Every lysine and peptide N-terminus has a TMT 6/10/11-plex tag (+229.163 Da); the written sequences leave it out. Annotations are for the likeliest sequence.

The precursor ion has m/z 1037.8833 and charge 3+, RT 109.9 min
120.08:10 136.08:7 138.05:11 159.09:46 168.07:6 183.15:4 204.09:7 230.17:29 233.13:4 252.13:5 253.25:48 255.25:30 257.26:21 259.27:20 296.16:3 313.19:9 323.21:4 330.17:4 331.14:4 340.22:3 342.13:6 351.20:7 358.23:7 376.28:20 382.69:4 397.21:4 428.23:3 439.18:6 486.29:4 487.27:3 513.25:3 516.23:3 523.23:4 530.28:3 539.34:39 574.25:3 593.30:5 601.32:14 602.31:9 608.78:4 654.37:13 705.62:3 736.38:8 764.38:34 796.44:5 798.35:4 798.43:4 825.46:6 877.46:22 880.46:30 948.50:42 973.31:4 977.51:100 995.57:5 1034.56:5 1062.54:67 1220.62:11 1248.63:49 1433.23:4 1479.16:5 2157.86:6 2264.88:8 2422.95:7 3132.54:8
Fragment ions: y1+ 376.28, y2+ 539.34, y3+ 654.37, y5+ 880.46, y6+ 977.51, b1+ 358.23, b2+ 487.27, b3+ 601.32, b4+ 764.38, b5+ 877.46, b6+ 948.50, b7+ 1062.54, b8+ 1248.63, a4+ 736.38, a8+ 1220.62, internal-IQA 313.19, internal-PED 342.13, internal-PPED 439.18, Imm-F 120.08, Imm-Y 136.08, Imm-W 159.09, whole tag 230.17
Peptide call: QENYLANWIQALFNSLPPEDYK
Confidence in the match: 99%
Competing matches: none found
PTMs: only the fixed ones
Chemical formula: C139[13C]8H217N31[15N]2O41
Theoretical neutral mass: 3110.6119 Da
Error: +5.2 ppm
Matched intensity: 65%
Bonds covered: 13 of 21
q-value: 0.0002

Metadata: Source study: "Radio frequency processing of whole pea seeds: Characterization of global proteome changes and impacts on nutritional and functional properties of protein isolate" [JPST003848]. Organism: Lathyrus oleraceus subsp. oleraceus. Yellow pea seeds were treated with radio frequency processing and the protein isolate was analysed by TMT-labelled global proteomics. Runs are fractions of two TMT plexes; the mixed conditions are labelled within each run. The sample: material: seed protein isolate. Enzyme: trypsin. Which instrument? Q Exactive.